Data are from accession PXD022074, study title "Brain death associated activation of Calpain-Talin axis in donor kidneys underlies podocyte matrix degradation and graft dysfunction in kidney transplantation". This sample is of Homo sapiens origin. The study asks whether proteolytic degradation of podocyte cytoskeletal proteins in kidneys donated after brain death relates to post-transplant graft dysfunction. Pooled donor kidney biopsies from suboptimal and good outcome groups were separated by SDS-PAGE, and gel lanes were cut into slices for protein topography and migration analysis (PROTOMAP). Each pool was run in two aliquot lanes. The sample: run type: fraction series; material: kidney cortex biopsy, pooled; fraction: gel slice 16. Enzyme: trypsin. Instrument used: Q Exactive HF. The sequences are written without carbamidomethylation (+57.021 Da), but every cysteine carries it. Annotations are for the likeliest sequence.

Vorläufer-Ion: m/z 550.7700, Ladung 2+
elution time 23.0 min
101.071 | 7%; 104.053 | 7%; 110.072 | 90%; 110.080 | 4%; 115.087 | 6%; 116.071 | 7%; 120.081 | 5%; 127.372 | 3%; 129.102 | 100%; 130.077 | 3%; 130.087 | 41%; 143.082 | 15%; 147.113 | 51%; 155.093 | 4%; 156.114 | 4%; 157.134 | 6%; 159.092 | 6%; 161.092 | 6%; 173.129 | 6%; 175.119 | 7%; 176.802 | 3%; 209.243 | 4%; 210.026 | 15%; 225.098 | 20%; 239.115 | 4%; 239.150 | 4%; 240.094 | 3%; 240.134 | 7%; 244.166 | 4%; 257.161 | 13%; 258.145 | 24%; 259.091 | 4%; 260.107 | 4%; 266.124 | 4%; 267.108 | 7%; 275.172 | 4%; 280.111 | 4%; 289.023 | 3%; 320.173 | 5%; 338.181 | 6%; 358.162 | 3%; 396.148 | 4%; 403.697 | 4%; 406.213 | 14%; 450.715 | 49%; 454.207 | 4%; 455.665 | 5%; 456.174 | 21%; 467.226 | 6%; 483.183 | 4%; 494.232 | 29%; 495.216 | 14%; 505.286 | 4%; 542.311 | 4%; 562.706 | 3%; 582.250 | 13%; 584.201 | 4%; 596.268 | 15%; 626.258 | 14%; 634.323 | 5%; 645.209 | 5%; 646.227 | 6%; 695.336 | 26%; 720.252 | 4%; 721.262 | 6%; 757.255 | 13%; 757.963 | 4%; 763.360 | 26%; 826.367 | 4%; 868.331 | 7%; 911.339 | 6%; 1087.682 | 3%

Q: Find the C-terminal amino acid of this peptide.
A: Lysine, K.

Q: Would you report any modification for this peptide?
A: Negative.

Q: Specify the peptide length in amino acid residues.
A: It contains 9 residues.

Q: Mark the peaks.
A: 147.113 is y1+, 275.172 is y2+, 406.213 is y3+, 634.323 is y5+, 763.360 is y6+, 450.715 is y7++, 494.232 is y8++, 338.181 is b3+, 467.226 is b4+, 596.268 is b5+, 695.336 is b6+, 129.102 is y1-H2O+, 130.087 is y1-NH3+, 257.161 is y2-H2O+, 258.145 is y2-NH3+, 320.173 is b3-H2O+, 173.129 is a2+, 225.098 is int SH, 239.115 is int HE-CO, 259.091 is int EE, 260.107 is int MQ, 267.108 is int HE, 358.162 is int EEV, 396.148 is int HEE, 483.183 is int SHEE, 495.216 is int HEEV, 101.071 is immonium Q, 104.053 is immonium M, 110.072 is immonium H

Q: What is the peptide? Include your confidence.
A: LSHEEVMQK (prob. 0.90)

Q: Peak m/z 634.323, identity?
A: The ion at m/z 634.323 is y5+, corresponding to the last 5 residues (EVMQK), charge 1+.

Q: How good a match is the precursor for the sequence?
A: -7.0 ppm, based on a calculated m/z of 550.7739.

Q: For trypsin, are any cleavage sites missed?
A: No.